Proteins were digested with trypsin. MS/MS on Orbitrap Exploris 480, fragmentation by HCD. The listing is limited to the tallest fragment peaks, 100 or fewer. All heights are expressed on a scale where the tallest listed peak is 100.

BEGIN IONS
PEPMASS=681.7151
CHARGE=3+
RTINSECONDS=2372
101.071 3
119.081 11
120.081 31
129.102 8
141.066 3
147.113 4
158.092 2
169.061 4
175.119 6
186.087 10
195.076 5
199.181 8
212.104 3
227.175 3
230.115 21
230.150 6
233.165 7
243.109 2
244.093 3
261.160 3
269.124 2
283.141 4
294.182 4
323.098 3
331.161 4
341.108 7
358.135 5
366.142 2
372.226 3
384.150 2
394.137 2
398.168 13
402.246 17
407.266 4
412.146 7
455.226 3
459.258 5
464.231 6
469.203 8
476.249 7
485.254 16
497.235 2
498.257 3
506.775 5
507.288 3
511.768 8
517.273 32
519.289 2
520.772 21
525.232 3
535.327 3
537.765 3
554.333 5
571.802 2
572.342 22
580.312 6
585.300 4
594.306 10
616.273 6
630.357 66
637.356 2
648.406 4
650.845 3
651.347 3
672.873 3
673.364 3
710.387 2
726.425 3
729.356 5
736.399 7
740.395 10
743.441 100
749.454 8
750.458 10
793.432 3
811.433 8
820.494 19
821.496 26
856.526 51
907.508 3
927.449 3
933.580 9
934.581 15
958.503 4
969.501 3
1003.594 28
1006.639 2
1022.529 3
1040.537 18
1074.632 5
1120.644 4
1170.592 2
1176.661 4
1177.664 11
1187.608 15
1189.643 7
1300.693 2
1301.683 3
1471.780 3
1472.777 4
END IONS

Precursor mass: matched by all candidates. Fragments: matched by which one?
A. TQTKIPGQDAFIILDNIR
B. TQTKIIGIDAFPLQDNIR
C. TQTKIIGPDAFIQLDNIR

It's A: TQTKIPGQDAFIILDNIR. How many b and y ions does each candidate match? 24 for A, 12 for B and 13 for C.

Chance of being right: 99%
Peaks accounted for: 101.071 -> Q immonium | 120.081 -> F immonium | 158.092 -> y1-NH3 | 175.119 -> y1 | 199.181 -> internal II-CO | 212.104 -> b2-H2O | 227.175 -> internal II | 230.115 -> b2 | 230.150 -> internal TK | 233.165 -> internal FI-CO | 244.093 -> internal QD | 261.160 -> internal FI | 283.141 -> internal PGQ | 331.161 -> b3 | 372.226 -> y6 2+ | 398.168 -> internal PGQD | 402.246 -> y3 | 459.258 -> b4 | 469.203 -> internal PGQDA | 476.249 -> b9-H2O 2+ | 485.254 -> b9 2+ | 511.768 -> b10-H2O 2+ | 517.273 -> y4 | 520.772 -> b10 2+ | 554.333 -> b5-H2O | 572.342 -> b5 | 585.300 -> b11-H2O 2+ | 594.306 -> b11 2+ | 616.273 -> internal PGQDAF | 630.357 -> y5 | 650.845 -> b12 2+ | 651.347 -> b12 2+ isotope | 736.399 -> y13 2+ | 743.441 -> y6 | 856.526 -> y7 | 907.508 -> y16 2+ | 969.501 -> b9 | 1003.594 -> y8 | 1022.529 -> b10-H2O | 1040.537 -> b10 | 1074.632 -> y9 | 1187.608 -> b11 | 1300.693 -> b12 | 1471.780 -> y13 | 1472.777 -> y13 isotope
Likely co-fragmented peptide: ANGDALATLQLFK [z=2] - 147.113 -> y1 | 186.087 -> b2 | 243.109 -> b3 | 294.182 -> y2 | 358.135 -> b4 | 407.266 -> y3 | 535.327 -> y4 | 648.406 -> y5 | 749.454 -> y6 | 820.494 -> y7 | 933.580 -> y8 | 1176.661 -> y11